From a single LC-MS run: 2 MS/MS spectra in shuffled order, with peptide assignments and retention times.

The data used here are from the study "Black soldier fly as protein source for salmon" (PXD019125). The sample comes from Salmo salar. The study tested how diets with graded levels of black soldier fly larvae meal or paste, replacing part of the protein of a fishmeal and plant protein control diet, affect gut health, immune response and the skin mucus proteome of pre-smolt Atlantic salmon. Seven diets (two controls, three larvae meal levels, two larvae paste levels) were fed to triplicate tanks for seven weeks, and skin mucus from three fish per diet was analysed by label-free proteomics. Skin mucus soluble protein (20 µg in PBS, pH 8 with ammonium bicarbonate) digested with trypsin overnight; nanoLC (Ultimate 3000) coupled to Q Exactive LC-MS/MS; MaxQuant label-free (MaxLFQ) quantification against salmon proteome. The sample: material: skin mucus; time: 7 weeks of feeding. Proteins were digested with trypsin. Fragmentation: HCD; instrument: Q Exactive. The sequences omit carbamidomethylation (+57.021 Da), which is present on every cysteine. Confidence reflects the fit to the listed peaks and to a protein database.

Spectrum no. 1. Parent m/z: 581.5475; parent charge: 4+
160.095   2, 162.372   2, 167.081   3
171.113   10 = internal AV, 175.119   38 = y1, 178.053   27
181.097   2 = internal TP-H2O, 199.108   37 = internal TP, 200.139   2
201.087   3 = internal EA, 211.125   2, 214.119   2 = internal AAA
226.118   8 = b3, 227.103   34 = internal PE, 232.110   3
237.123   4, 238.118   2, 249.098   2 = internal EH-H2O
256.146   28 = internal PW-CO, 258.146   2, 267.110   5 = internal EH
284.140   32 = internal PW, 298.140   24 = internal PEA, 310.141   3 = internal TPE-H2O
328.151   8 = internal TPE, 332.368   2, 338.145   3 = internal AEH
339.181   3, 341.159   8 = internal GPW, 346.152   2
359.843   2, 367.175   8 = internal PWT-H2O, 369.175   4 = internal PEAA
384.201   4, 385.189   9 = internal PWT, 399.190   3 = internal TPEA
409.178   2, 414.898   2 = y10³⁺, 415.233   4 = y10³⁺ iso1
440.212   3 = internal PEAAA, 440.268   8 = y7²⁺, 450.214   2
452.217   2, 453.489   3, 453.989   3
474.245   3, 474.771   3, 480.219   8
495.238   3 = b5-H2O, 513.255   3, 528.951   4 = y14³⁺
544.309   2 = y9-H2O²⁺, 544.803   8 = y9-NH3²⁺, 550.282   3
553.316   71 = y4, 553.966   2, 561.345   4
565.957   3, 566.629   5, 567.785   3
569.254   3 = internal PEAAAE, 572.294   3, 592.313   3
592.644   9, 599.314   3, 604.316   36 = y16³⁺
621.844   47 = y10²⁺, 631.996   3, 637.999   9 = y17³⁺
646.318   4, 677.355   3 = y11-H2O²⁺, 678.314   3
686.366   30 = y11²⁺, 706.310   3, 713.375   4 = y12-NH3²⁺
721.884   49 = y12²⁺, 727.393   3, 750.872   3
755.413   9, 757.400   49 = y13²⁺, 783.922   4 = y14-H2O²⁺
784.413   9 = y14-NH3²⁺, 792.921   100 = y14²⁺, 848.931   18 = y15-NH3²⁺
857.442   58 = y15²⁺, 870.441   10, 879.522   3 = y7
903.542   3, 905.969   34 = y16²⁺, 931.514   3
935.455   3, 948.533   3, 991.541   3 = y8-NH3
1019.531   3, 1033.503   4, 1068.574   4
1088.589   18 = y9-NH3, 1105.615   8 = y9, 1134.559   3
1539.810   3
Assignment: AGPWTPEAAAEHPEAVRQLHR
Confidence: 0.99
Likely co-fragmented peptide: KYSQGNVSAVGVTYDGHTALTR (4+, m/z 581.80): 755.41 -> y7, 870.44 -> y8, 935.46 -> b9, 1033.50 -> y9, 1134.56 -> y10
Eluted at 24.9 min

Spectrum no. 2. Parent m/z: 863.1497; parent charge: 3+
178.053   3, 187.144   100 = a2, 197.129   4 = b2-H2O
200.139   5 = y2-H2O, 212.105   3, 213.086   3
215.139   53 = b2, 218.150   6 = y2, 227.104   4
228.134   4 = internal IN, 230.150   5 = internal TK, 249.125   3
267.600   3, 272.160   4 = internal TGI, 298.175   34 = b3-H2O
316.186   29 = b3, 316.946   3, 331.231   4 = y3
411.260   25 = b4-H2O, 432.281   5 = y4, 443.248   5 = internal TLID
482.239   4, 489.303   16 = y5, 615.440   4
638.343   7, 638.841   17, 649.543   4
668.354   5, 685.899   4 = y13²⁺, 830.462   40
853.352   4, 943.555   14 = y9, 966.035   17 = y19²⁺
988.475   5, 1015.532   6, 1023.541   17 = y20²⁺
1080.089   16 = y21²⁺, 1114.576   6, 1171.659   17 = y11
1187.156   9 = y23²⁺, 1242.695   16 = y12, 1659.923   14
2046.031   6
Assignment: TLTLIDTGIGMTKADLINNLGTIAK
Confidence: 0.99
Eluted at 57.0 min